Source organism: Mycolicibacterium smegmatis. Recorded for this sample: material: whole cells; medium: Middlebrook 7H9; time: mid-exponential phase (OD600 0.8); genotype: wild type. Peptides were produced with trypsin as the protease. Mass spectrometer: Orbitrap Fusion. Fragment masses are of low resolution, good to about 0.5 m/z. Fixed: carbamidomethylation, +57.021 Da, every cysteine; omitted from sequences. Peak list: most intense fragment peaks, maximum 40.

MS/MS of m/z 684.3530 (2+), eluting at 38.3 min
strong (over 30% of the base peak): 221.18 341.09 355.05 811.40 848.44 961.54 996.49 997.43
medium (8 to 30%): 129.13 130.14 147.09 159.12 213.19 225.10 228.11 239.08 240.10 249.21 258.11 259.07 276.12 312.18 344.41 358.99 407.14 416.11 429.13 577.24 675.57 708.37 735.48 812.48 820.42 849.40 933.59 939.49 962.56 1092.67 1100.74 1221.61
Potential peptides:
  FRGTDSALLMEK (0.99)
Modifications: none
Formula: C59H98N16O19S
Calculated mass: 1366.6915 Da
Precursor mass error: -0.0 ppm
Explained intensity: 37%
Bond coverage: 6 of 11
Residues the ladder does not order: F1-D5, S6-A7
Fragment ions:
129.13,y1-H2O
130.14,y1-NH3
147.09,y1
258.11,y2-H2O
276.12,y2
407.14,y3
577.24,b5
675.57,p-H2O++
735.48,b7
820.42,a8
848.44,b8
849.40,b8 13C
961.54,b9
962.56,b9 13C
1092.67,b10
1221.61,b11